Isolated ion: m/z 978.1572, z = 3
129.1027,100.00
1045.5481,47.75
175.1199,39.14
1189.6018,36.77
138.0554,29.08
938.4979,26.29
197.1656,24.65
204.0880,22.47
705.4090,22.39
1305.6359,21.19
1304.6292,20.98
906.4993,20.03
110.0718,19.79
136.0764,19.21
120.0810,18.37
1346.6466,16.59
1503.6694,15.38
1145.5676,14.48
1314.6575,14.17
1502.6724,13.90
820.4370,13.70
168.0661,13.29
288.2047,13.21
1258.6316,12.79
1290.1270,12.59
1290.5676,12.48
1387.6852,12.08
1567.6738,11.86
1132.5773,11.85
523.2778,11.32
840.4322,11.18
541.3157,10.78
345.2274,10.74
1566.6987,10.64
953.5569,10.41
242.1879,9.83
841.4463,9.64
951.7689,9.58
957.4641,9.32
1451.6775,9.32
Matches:
1. KIIGIFSGHQWVDM[Oxidation]N[Deamidated]GSPQDFNVAVR	0.95
Chemical formula: C131H198N36O39S
Calculated mass: 2931.4338 Da
Matched intensity: 42%
Bonds covered: 13 of 25
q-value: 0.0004
Species: Homo sapiens
Measured neutral mass: 2931.450 Da
Stretches of unproven order: K1-I2, I3-H9, W11-V12, P18-Q19, F21-V23, A24-V25
Annotated peaks:
1045.5481 → y9
175.1199 → y1
1189.6018 → y11
705.4090 → y6
1305.6359 → y12 iso1
1304.6292 → y12
110.0718 → immonium H
120.0810 → immonium F
820.4370 → y7
1132.5773 → y10
523.2778 → y9++
541.3157 → b10++
345.2274 → y3
1566.6987 → y14
953.5569 → b9
242.1879 → b2
1451.6775 → y13

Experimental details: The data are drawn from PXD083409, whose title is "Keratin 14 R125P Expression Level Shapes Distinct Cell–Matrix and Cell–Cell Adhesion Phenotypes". Taxon: Homo sapiens. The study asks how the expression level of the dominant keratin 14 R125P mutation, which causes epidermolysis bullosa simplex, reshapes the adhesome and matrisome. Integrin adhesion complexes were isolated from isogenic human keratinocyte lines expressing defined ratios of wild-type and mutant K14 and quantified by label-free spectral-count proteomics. Protease for the digest: trypsin. MS used: Q Exactive HF.